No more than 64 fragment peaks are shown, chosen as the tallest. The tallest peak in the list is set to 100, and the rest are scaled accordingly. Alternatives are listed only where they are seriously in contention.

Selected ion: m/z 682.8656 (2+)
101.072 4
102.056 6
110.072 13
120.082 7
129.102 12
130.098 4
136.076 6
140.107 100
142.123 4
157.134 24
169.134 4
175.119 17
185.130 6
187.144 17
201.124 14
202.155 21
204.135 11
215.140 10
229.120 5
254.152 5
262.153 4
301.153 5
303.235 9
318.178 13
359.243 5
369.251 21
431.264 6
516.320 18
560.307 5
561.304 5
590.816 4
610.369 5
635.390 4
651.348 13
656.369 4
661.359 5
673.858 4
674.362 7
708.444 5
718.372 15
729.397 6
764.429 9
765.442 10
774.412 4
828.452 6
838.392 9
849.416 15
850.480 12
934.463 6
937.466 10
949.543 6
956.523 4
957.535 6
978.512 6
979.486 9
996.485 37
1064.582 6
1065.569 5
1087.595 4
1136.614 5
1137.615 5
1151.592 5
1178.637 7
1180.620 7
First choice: K(+56.03)K(+56.03)FMGTELNGK, probability 75% or (+56.03)-KK(+56.03)FMGTELNGK, probability 15%
Too few site-determining ions to place the modification firmly.
Protein match: D-3-phosphoglycerate dehydrogenase (PHGDH, O43175)
Protein positions: 136-146
Neutral mass: 1363.717 Da
Fragment matches for the first candidate: y9 (996.485), a1 (157.134), b2 (369.251), b3 (516.320), y7 (718.372), y8 (849.416), y3 (318.178), y1-H2O (129.102), y2 (204.135), imm(F) (120.082), p-NH3^2 (674.362), y10 (1180.620), y4 (431.264), b7 (934.463), imm(E) (102.056), y6 (661.359), y3-NH3 (301.153), y5 (560.307), p-H2O^2 (673.858)

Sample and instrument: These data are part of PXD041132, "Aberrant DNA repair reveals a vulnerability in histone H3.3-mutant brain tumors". Species of origin: Homo sapiens. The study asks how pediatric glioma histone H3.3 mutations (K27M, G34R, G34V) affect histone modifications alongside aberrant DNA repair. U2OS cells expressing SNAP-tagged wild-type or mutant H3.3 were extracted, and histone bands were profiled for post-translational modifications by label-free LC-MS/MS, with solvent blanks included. Recorded for this sample: strain: U2OS; material: cells (histone gel bands from total extract). Peptides were generated by digestion with trypsin. Tandem mass spectra were obtained on Q Exactive HF by means of HCD fragmentation.